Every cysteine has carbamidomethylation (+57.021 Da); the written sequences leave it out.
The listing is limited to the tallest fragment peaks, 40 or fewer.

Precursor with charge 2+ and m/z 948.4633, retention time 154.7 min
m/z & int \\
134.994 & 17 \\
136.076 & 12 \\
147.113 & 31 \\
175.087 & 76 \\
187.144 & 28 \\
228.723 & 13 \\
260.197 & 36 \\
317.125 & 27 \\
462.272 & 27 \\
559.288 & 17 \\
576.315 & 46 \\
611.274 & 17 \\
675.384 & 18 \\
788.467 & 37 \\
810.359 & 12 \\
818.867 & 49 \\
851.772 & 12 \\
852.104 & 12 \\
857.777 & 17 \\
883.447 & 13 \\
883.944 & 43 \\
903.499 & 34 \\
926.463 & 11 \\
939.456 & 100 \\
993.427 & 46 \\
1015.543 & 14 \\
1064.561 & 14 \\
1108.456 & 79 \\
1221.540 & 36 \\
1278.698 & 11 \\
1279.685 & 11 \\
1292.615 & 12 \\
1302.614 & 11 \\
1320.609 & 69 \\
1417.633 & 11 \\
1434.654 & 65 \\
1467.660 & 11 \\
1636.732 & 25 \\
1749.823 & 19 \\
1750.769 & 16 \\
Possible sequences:
1) EYTAGREADDIVNW[+15.9949]LK: high, 90%
PTMs: oxidation on W14
Molecular formula: C83H126N22O29
Monoisotopic mass: 1894.9061 Da
Share of listed intensity explained: 75%
Bond coverage: 8 of 15
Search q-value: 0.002
From protein: Protein disulfide-isomerase (P4hb, P09103)
Taxon: Mus musculus
Measured neutral mass: 1894.912 Da
Residues whose order the peaks leave open: Y2-D9
Matched peaks:
939.456: prec-18^2+
1108.456: b10
1320.609: b12
1434.654: b13
818.867: b14^2+
576.315: y4
993.427: b9
883.944: y15^2+
788.467: y6
260.197: y2
1221.540: b11
903.499: y7
147.113: y1
317.125: NW[+15.9949] internal
462.272: y3
1636.732: b14
1749.823: b15
675.384: y5
611.274: b11^2+
559.288: y4-17
136.076: immonium Y
1292.615: a12
810.359: b14-17^2+
1417.633: b13-17

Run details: Material from Mus musculus was analysed. Experimental condition: material: primary hepatocytes; genotype: liver-specific Cluh knockout. The sample was digested using trypsin. The instrument was Q Exactive, and the fragmentation method was HCD.